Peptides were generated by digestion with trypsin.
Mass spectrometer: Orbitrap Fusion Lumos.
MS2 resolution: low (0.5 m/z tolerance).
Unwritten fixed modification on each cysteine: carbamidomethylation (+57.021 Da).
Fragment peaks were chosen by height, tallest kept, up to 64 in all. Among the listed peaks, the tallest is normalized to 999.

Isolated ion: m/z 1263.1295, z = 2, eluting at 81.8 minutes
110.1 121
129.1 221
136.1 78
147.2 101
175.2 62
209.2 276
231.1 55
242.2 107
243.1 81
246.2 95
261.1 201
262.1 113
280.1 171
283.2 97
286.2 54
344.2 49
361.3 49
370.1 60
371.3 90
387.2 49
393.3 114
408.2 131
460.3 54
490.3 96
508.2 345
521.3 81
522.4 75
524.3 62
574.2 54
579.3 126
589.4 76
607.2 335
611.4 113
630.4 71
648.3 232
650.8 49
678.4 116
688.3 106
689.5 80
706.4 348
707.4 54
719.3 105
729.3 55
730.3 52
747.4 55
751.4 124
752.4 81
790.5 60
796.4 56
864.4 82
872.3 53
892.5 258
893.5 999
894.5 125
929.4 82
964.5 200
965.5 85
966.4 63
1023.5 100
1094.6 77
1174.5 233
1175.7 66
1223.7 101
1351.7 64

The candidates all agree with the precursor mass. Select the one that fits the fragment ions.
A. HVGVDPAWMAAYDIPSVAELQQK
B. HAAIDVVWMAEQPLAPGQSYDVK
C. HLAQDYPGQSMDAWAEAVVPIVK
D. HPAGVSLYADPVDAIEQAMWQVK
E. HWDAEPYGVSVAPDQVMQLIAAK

Answer: B

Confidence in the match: 0.99
Annotation: 129.1 (y1-H2O), 136.1 (imm Y), 147.2 (y1), 209.2 (b2), 246.2 (y2), 280.1 (b3), 344.2 (y3-NH3), 361.3 (y3), 393.3 (b4), 490.3 (b5-H2O), 508.2 (b5), 524.3 (y4), 579.3 (a6), 589.4 (b6-H2O), 607.2 (b6), 611.4 (y5), 678.4 (a7), 688.3 (b7-H2O), 706.4 (b7), 707.4 (b7 M+1), 796.4 (y7), 864.4 (a8), 892.5 (b8), 893.5 (y8), 894.5 (y8 M+1), 964.5 (y9), 965.5 (y9 M+1), 1023.5 (b9), 1094.6 (b10), 1174.5 (y11), 1175.7 (y11 M+1), 1223.7 (b11), 1351.7 (b12)